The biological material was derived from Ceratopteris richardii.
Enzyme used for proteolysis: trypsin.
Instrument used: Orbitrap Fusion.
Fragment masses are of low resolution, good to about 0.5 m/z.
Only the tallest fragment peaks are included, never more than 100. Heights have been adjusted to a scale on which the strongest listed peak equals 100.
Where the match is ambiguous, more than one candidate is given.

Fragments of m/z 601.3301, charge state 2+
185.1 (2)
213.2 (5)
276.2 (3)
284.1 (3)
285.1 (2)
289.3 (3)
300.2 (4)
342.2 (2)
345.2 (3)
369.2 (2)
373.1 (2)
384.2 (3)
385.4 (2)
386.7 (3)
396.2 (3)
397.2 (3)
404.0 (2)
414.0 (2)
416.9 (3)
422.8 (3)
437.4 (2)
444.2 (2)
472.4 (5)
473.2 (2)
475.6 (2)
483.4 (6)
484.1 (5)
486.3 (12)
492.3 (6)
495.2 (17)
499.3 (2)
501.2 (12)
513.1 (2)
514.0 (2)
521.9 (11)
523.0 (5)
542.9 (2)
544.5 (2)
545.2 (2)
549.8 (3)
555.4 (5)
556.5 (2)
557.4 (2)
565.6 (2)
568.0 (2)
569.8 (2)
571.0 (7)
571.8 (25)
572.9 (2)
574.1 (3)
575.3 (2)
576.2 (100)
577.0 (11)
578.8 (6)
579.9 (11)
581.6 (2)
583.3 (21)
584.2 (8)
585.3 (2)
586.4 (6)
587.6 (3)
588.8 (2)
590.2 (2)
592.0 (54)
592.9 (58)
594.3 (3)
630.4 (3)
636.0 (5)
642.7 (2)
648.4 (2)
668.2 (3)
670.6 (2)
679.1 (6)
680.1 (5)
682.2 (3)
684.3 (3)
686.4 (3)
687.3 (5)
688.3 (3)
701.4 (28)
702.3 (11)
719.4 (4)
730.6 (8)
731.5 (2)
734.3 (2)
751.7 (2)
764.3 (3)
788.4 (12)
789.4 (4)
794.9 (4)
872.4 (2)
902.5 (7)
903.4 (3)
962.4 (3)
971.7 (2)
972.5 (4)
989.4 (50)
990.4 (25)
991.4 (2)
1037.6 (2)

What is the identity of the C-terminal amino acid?
Arginine (R)

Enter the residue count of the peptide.
Its length is 11 residues.

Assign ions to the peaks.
[(276.2, "y2 +TR"), (701.4, "y6"), (788.4, "y7 +S"), (902.5, "y8 +N"), (989.4, "y9 +S"), (495.2, "y9++"), (213.2, "b2 +IV"), (300.2, "b3 +S"), (501.2, "b5 +NS"), (499.3, "y4-H2O"), (586.4, "y5-H2O"), (972.5, "y9-NH3"), (486.3, "y9-H2O++"), (396.2, "b4-H2O"), (397.2, "b4-NH3"), (592.0, "precursor-H2O++"), (702.3, "y6 isotope"), (789.4, "y7 isotope"), (903.4, "y8 isotope"), (990.4, "y9 isotope")]

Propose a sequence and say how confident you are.
IVSNSPSLQTR, very strong, 99%

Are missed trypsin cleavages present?
Zero.